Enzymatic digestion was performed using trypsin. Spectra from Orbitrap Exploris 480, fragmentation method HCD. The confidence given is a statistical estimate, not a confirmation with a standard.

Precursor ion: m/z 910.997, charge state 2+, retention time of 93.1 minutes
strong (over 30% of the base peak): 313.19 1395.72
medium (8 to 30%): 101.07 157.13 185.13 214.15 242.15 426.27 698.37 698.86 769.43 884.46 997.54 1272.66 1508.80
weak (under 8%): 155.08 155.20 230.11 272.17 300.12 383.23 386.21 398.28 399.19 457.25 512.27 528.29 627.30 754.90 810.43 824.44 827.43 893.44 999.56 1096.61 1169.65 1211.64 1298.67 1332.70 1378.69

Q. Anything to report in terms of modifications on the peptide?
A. The answer is no.

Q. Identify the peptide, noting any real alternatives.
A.
- AIQLPSDVIDAGLAANPR, 99%

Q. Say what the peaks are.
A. imm. Q 101.07 | a2 157.13 | b2 185.13 | int. IQ-CO 214.15 | int. IQ 242.15 | y2 272.17 | int. PSD 300.12 | b3 313.19 | y3 386.21 | a4 398.28 | int. PSDV 399.19 | b4 426.27 | y4 457.25 | int. PSDVI 512.27 | y5 528.29 | int. PSDVID 627.30 | y15^2 754.90 | y8 769.43 | b8 824.44 | y9 884.46 | y10 997.54 | y11 1096.61 | y12 1211.64 | y13 1298.67 | y14-NH3 1378.69 | y14 1395.72 | y15 1508.80